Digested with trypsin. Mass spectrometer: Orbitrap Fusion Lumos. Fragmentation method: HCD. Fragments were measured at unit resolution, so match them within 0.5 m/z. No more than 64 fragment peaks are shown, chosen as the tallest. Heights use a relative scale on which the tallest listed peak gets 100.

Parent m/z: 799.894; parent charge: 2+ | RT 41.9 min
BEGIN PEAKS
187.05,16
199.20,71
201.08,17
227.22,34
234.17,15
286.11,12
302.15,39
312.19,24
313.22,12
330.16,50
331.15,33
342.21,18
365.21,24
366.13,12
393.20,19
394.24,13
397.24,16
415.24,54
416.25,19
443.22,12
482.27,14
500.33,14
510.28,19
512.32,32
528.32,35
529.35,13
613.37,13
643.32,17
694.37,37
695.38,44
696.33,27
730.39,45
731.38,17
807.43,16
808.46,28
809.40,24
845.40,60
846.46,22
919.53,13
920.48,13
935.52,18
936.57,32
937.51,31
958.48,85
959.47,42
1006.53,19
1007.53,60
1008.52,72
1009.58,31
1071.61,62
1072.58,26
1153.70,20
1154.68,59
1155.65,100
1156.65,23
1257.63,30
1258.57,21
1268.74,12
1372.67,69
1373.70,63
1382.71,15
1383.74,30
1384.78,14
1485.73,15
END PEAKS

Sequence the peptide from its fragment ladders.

Precursor neutral mass is 1597.773 Da (m/z 799.894, charge state 2+).

With water plus a proton (19.018) as the starting point, the y ladder from the C-terminus reads:
y2 234.17: +215.15 = tentatively K/Q + S, or N + T, order unknown
y3 365.21: +131.04 = M
y4 512.32: +147.11 = F
y5 643.32: +131.00 = M
y6 730.39: +87.07 = S
y7 845.40: +115.01 = D
y8 958.48: +113.08 = L/I
y9 1071.61: +113.13 = L/I
y 1257.63: +186.02 = tentatively W, or A + D, or E + G, or S + V, order unknown
y 1372.67: +115.04 = D
y 1485.73: +113.06 = L/I
Gap from the last y ion to MH+: 113.05 = L/I

The b series is read from the N-terminus and starts from a proton (1.007):
b2 227.22: +226.21 = tentatively E + P, or L/I + L/I, order unknown
b3 342.21: +114.99 = D
b 528.32: +186.11 = tentatively W, or A + D, or E + G, or S + V, order unknown

From these steps alone: LLD[186.11]LLDSMFM[215.15]. Leu and Ile weigh the same, so both are written L.

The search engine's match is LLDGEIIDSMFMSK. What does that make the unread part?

Gap 186.11 -> GE (186.064)
Gap 215.15 -> SK (215.127)
Total: 1597.773 Da calculated, 1597.773 Da from the precursor.

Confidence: 0.99
Peaks accounted for:
  199.20 a2
  227.22 b2
  234.17 y2
  342.21 b3
  365.21 y3
  500.33 a5
  510.28 b5-H2O
  512.32 y4
  528.32 b5
  529.35 b5+i
  613.37 a6
  643.32 y5
  730.39 y6
  731.38 y6+i
  845.40 y7
  846.46 y7+i
  958.48 y8
  959.47 y8+i
  1071.61 y9
  1072.58 y9+i
  1257.63 y11
  1258.57 y11+i
  1372.67 y12
  1373.70 y12+i
  1485.73 y13